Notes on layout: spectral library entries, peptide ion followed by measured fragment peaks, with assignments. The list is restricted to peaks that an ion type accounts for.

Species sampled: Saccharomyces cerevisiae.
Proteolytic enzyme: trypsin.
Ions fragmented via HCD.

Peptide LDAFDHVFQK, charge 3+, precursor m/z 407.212
x=86.097, rel=100, id=immonium L/I
x=110.072, rel=21, id=immonium H
x=120.082, rel=54, id=immonium F
x=129.103, rel=44, id=y1-H2O
x=130.087, rel=30, id=y1-NH3
x=147.114, rel=57, id=y1
x=159.078, rel=25, id=int(DA-CO)
x=187.073, rel=10, id=int(DA)
x=201.125, rel=25, id=a2
x=229.120, rel=12, id=b2
x=253.095, rel=13, id=int(DH)
x=257.163, rel=7, id=y2-H2O
x=258.147, rel=11, id=y2-NH3
x=261.162, rel=10, id=y4 2+
x=352.165, rel=14, id=int(DHV)
x=387.205, rel=11, id=y6 2+
x=400.165, rel=11, id=int(FDH)
x=422.244, rel=18, id=y3
x=460.739, rel=12, id=y7 2+
x=471.202, rel=7, id=int(AFDH)
x=496.258, rel=9, id=y8 2+
x=499.234, rel=12, id=int(FDHV)
x=521.313, rel=9, id=y4
x=658.372, rel=11, id=y5
x=773.399, rel=13, id=y6
Confidence: 99%

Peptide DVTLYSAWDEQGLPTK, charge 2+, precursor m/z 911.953
x=129.103, rel=20, id=y1-H2O
x=136.077, rel=29, id=immonium Y
x=147.114, rel=19, id=y1
x=187.109, rel=33, id=a2
x=215.105, rel=22, id=b2
x=298.143, rel=75, id=b3-H2O
x=316.154, rel=64, id=b3
x=345.217, rel=100, id=y3
x=411.228, rel=53, id=b4-H2O
x=429.239, rel=21, id=b4
x=772.427, rel=18, id=y7
x=887.456, rel=27, id=y8
x=1073.536, rel=53, id=y9
x=1144.573, rel=38, id=y10
x=1231.606, rel=81, id=y11
x=1394.671, rel=62, id=y12
Confidence: 99%

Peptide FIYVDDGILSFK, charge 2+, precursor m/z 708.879
x=120.082, rel=57, id=immonium F
x=129.103, rel=12, id=y1-H2O
x=136.077, rel=36, id=immonium Y
x=147.114, rel=17, id=y1
x=233.167, rel=100, id=a2
x=261.162, rel=42, id=b2
x=381.217, rel=16, id=y3
x=424.228, rel=12, id=b3
x=494.303, rel=16, id=y4
x=664.410, rel=14, id=y6
x=894.464, rel=33, id=y8
x=993.532, rel=18, id=y9
x=1156.597, rel=48, id=y10
Confidence: 99%

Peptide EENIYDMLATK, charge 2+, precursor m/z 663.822
x=102.056, rel=12, id=a1
x=129.103, rel=18, id=y1-H2O
x=130.087, rel=10, id=y1-NH3
x=136.077, rel=25, id=immonium Y
x=147.114, rel=17, id=y1
x=200.141, rel=28, id=int(NI-CO)
x=228.136, rel=9, id=int(NI)
x=231.099, rel=32, id=a2
x=241.084, rel=34, id=b2-H2O
x=248.163, rel=22, id=y2
x=259.095, rel=23, id=b2
x=319.201, rel=24, id=y3
x=355.128, rel=78, id=b3-H2O
x=373.139, rel=30, id=b3
x=410.142, rel=8, id=int(YDM)
x=432.286, rel=15, id=y4
x=468.213, rel=12, id=b4-H2O
x=563.327, rel=23, id=y5
x=678.355, rel=43, id=y6
x=841.419, rel=100, id=y7
x=954.503, rel=13, id=y8
x=1068.547, rel=20, id=y9
Confidence: 99%

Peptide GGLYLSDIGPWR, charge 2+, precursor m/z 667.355
x=136.077, rel=49, id=immonium Y
x=159.093, rel=32, id=immonium W
x=175.121, rel=12, id=y1
x=228.137, rel=42, id=b3
x=249.162, rel=23, id=int(LY-CO)
x=277.158, rel=11, id=int(LY)
x=363.207, rel=19, id=a4
x=391.202, rel=19, id=b4
x=458.257, rel=14, id=y3
x=515.278, rel=44, id=y4
x=628.364, rel=45, id=y5
x=743.391, rel=23, id=y6
x=830.424, rel=100, id=y7
x=943.509, rel=67, id=y8
x=1106.574, rel=23, id=y9
Confidence: 99%